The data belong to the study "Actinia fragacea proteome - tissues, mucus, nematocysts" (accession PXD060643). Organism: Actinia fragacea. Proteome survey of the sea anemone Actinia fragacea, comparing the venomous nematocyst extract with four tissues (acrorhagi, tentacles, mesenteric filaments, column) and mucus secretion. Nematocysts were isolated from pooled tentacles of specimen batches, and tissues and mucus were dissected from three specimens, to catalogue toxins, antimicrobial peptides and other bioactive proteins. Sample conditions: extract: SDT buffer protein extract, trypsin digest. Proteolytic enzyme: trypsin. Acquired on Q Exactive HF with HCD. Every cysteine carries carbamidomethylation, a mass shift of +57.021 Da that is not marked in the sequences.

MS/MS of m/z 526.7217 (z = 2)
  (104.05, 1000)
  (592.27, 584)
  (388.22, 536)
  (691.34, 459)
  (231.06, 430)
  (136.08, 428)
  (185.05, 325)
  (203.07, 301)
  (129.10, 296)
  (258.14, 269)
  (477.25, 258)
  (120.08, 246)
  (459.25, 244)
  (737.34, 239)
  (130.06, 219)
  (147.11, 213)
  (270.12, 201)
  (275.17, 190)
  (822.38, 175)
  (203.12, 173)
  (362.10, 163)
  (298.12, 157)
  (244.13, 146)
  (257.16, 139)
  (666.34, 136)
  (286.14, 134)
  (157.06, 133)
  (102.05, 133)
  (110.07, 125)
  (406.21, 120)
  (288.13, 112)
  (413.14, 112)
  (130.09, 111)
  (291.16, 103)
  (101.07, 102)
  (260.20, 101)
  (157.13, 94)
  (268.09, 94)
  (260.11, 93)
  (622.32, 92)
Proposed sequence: DDMVDAMQK (0.99)
PTMs: none; Calculated mass: 1051.4314 Da; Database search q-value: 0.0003; Order not shown by the fragments: none
Explained peaks: immonium Q at 101.07, immonium M at 104.05, y1-H2O at 129.10, y1-NH3 at 130.09, y1 at 147.11, a2 at 203.07, b2 at 231.06, y2-H2O at 257.16, y2-NH3 at 258.14, int MQ at 260.11, y2 at 275.17, int VDA at 286.14, b3 at 362.10, y3 at 406.21, y4 at 477.25, y5 at 592.27, y6 at 691.34, y7 at 822.38